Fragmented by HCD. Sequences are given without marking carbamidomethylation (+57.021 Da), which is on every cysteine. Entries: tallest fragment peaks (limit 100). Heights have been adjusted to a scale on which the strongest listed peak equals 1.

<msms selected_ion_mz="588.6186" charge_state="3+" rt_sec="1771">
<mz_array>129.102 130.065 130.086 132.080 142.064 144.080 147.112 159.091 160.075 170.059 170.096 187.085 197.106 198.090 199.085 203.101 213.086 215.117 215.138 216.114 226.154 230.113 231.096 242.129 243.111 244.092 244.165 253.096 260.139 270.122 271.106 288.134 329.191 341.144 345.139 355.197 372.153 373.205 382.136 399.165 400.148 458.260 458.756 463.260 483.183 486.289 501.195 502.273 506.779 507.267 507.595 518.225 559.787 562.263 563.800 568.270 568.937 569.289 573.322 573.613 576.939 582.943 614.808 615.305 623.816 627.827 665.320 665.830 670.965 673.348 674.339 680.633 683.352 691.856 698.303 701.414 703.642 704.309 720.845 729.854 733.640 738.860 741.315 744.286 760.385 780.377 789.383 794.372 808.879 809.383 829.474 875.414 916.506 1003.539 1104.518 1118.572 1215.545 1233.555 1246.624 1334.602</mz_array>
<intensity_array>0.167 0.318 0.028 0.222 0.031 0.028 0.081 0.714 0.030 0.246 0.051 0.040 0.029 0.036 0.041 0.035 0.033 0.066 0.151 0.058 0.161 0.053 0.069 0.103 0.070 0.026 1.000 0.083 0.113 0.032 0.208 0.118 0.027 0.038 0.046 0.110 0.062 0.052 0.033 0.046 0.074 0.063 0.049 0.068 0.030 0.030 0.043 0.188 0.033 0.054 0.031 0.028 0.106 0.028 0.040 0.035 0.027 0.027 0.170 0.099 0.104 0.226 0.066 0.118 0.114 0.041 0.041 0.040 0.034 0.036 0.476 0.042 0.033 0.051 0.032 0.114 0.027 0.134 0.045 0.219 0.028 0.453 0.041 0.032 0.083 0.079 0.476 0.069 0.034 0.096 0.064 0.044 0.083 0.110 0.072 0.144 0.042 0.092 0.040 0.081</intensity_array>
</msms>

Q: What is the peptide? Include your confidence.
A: WTETQDSSQKKSLEP (0.98)

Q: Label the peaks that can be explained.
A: 159.091 is W immonium | 203.101 is internal TE-CO | 213.086 is internal TE-H2O | 230.113 is internal TQ | 231.096 is internal TE | 244.092 is internal QD | 260.139 is a(2)+ | 270.122 is b(2)-H2O+ | 288.134 is b(2)+ | 345.139 is internal TQD | 399.165 is b(3)-H2O+ | 458.260 is internal KSLE | 458.756 is y(8)++ | 502.273 is y(9)++ | 518.225 is b(4)+ | 559.787 is y(10)++ | 573.322 is y(5)+ | 582.943 is parent-NH3+++ | 614.808 is y(11)-H2O++ | 615.305 is y(11)-NH3++ | 623.816 is y(11)++ | 665.830 is y(12)-NH3++ | 674.339 is y(12)++ | 701.414 is y(6)+ | 729.854 is y(13)-H2O++ | 738.860 is y(13)++ | 744.286 is b(6)-NH3+ | 780.377 is y(14)-H2O++ | 789.383 is y(14)++ | 829.474 is y(7)+ | 916.506 is y(8)+ | 1003.539 is y(9)+ | 1118.572 is y(10)+ | 1246.624 is y(11)+

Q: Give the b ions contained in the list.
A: b2 and b4.

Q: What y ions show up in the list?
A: y5, y6, y7, y8, y9, y10, y11, y12, y13 and y14.